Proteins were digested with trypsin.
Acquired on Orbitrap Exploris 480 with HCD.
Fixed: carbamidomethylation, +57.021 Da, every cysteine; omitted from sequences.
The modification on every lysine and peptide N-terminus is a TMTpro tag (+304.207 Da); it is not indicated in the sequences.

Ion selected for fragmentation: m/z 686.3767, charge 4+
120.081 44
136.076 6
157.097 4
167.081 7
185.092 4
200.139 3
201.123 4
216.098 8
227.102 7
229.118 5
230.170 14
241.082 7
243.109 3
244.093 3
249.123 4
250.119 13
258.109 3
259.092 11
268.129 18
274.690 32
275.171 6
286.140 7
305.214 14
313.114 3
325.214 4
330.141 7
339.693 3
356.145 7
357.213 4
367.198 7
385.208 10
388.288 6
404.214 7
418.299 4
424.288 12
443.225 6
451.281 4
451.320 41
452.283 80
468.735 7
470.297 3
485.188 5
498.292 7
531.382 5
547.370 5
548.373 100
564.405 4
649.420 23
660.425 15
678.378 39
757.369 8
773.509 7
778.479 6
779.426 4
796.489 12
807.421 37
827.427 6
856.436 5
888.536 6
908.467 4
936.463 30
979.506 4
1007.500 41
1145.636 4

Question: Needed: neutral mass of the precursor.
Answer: That works out to 2741.478 Da: (m/z − 1.00728) × 4.

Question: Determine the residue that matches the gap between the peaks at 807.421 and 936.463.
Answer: Subtraction gives 129.042, which matches the residue mass of glutamate (E) (129.043).

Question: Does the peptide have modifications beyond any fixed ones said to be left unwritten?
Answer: No modification to report.

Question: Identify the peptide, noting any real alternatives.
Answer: FPEEEAPSTVLSQNLFTPK (confidence 99%)

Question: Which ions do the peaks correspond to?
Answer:
451.320,y1 +K
548.373,y2 +P
274.690,y2(2+)
649.420,y3 +T
325.214,y3(2+)
796.489,y4 +F
452.283,b1 +F
678.378,b3 +PE
807.421,b4 +E
936.463,b5 +E
1007.500,b6 +A
778.479,y4-H2O
424.288,a1
779.426,a4
908.467,a5
979.506,a6
157.097,int PS-CO
167.081,int PS-H2O
185.092,int PS
201.123,int TV
216.098,int SQ
227.102,int PE
241.082,int EE-H2O
243.109,int QN
249.123,int FT
259.092,int EE
268.129,int PST-H2O
286.140,int PST
330.141,int SQN
356.145,int PEE
385.208,int PSTV
443.225,int LSQN
485.188,int PEEE
498.292,int PSTVL
120.081,imm. F
305.214,intact tag

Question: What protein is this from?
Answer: Dolichyl-diphosphooligosaccharide--protein glycosyltransferase subunit 2 (RPN2, P04844), residues 505 to 523.

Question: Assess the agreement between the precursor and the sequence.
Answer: Theoretical m/z 686.3766; mass error +0.1 ppm.